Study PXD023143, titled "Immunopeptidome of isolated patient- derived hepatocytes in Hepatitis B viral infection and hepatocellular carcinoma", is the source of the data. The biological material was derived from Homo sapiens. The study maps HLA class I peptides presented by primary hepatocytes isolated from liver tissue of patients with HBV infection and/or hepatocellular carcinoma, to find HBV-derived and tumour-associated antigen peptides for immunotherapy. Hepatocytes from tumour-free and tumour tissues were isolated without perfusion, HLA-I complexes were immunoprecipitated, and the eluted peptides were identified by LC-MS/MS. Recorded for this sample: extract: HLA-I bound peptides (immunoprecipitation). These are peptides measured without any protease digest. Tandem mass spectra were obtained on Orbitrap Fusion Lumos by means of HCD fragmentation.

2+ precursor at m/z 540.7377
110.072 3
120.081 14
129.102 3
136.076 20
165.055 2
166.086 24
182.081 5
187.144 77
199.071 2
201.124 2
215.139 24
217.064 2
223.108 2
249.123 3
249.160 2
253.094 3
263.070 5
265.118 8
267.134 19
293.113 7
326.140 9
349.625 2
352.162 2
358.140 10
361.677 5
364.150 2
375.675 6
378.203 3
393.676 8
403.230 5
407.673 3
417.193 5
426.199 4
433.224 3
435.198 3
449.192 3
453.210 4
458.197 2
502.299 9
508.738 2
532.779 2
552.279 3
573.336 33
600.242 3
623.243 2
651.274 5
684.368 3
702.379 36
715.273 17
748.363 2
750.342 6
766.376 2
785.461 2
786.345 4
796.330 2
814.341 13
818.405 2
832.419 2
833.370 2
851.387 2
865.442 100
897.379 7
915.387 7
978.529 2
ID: M[+15.9949]DSIHDVTF
Estimated probability: 0.99
PTMs: oxidation on M1
Theoretical neutral mass: 1079.4594 Da
Error: +1.4 ppm
Matched intensity: 28%
Backbone bonds with an ion: 5 of 8
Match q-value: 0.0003
Species: Homo sapiens
Precursor neutral mass: 1079.461 Da
Order taken from the database: M1-D2, S3-H5
Peak assignments:
  110.072 immonium H
  120.081 immonium F
  166.086 y1
  199.071 b2-CH4SO
  249.123 y2-H2O
  263.070 b2
  267.134 y2
  352.162 internal HDV
  358.140 b6++
  407.673 b7++
  449.192 b8-H2O++
  453.210 internal DSIH
  458.197 b8++
  508.738 p-CH4SO++
  600.242 b5
  651.274 b6-CH4SO
  715.273 b6
  750.342 b7-CH4SO
  786.345 a7
  796.330 b7-H2O
  814.341 b7
  818.405 y7
  851.387 b8-CH4SO
  897.379 b8-H2O
  915.387 b8